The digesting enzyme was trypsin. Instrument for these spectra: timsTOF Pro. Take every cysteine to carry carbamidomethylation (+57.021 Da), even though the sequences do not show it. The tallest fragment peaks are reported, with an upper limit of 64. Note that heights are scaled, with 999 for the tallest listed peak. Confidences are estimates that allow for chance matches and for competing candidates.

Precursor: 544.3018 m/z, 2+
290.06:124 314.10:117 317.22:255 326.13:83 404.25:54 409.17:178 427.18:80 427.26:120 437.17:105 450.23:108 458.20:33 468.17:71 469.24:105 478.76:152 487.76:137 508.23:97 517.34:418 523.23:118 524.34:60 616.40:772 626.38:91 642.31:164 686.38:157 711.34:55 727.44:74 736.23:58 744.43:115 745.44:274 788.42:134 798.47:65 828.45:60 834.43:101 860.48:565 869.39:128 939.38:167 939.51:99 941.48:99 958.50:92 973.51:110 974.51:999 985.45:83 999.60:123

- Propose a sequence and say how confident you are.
  LNDEVLSGLK
Probability correct: 99%
Not ruled out: none

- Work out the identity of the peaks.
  {"y3": 317.22, "y4": 404.25, "y5": 517.34, "y6": 616.40, "y7": 745.44, "y8": 860.48, "y9": 974.51, "y9^2+": 487.76, "b9": 941.48, "y7-18": 727.44, "y9-18^2+": 478.76}

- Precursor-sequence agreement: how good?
  Calculated m/z 544.3033 implies an error of -2.8 ppm.

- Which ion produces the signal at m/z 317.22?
  Ion y3 is the peak at m/z 317.22: the last 3 residues (GLK), charge 1+.

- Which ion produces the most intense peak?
  For m/z 974.51, the assignment is y9: the last 9 residues (NDEVLSGLK), charge 1+.